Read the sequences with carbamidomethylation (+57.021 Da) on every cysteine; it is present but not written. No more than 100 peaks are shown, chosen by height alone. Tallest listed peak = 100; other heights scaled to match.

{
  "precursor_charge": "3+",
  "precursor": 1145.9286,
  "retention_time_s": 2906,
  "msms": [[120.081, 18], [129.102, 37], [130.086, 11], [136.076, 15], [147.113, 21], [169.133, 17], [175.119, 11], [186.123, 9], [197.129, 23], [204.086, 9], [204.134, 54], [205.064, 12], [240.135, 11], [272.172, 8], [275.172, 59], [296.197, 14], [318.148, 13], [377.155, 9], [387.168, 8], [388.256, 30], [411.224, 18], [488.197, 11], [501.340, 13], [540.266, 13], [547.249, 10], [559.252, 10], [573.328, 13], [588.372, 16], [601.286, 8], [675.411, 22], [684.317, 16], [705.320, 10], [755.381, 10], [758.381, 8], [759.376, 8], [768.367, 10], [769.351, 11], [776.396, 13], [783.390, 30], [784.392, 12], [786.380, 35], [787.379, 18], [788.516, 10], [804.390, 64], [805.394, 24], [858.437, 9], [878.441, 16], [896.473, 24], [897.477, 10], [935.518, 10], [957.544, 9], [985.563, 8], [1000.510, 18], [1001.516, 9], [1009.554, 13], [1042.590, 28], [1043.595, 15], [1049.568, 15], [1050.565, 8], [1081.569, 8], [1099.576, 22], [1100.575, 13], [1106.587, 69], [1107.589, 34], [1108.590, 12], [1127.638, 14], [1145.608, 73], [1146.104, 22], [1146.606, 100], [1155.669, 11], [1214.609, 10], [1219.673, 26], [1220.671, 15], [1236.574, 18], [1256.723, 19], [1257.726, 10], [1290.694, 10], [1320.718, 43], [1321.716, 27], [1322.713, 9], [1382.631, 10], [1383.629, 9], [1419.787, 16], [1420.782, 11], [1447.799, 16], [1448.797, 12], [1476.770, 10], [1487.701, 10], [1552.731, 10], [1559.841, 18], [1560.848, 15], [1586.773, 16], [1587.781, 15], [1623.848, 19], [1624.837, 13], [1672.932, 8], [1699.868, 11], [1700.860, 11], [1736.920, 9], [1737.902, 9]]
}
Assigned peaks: y1+ at 147.113 | y2+ at 204.134 | y3+ at 275.172 | y4+ at 388.256 | y5+ at 501.340 | y6+ at 588.372 | y9+ at 935.518 | y10+ at 1049.568 | y11+ at 1106.587 | y12+ at 1219.673 | y13+ at 1320.718 | y14+ at 1419.787 | y16+ at 1623.848 | y17+ at 1736.920 | b6+ at 705.320 | b7+ at 804.390 | b9+ at 1000.510 | b10+ at 1099.576 | b11+ at 1214.609 | b14+ at 1487.701 | b15+ at 1586.773 | b16+ at 1699.868 | y1-H2O+ at 129.102 | y1-NH3+ at 130.086 | y2-H2O+ at 186.123 | y10-CH4SO+ at 985.563 | y11-CH4SO+ at 1042.590 | y12-CH4SO+ at 1155.669 | y13-CH4SO+ at 1256.723 | y16-CH4SO+ at 1559.841 | y17-CH4SO+ at 1672.932 | b2-H2O+ at 240.135 | b5-H2O+ at 559.252 | b7-H2O+ at 786.380 | b10-H2O+ at 1081.569 | a7+ at 776.396 | int. VP-CO at 169.133 | int. VP at 197.129 | int. GM(ox) at 205.064 | int. VPV at 296.197 | int. LGM(ox) at 318.148 | int. PVVD at 411.224 | int. PVVDE at 540.266 | immonium F at 120.081 | b7-H2O+ M+1 at 787.379 | b7+ M+1 at 805.394 | b9+ M+1 at 1001.516 | y11-CH4SO+ M+1 at 1043.595 | y10+ M+1 at 1050.565 | b10+ M+1 at 1100.575 | y11+ M+1 at 1107.589 | y11+ M+2 at 1108.590 | y12+ M+1 at 1220.671 | y13-CH4SO+ M+1 at 1257.726 | y13+ M+1 at 1321.716 | y13+ M+2 at 1322.713 | y14+ M+1 at 1420.782 | y16-CH4SO+ M+1 at 1560.848 | b15+ M+1 at 1587.781 | y16+ M+1 at 1624.837 | b16+ M+1 at 1700.860
Peptide call: EKGFDQVPVVDESGVILGM(ox)VTLGNM(ox)LSSLLAGK - very strong
Mass error: -1.1 ppm | Explained intensity: 65% | Protein match: Cystathionine beta-synthase (CBS, A0A8V0Y6C9) | Protein's organism: Gallus gallus | Measured neutral mass: 3434.764 Da | Order taken from the database: E1-Q6, P8-V9, E12-G14, G18-M19, M25-S27

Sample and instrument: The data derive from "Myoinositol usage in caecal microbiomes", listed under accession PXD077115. The sample is from Gallus gallus. The study asks how gut bacteria of laying hens use myo-inositol, using anaerobic enrichment cultures from ileal and caecal digesta of three hens grown in minimal medium without myo-inositol, with unlabelled myo-inositol or with 13C-labelled myo-inositol. Cultures were sampled over a 36 h time course for metaproteomics with protein stable-isotope probing and 13C-NMR metabolomics. Sample details: material: enrichment culture cell pellet from caecal digesta; treatment: 13C-labelled myo-inositol, 1 mM; dose: 1 mM; time: 8 hour incubation; medium: anaerobic minimal medium, 39 °C. Digestion: trypsin. Run on Q Exactive HF, fragmented with HCD.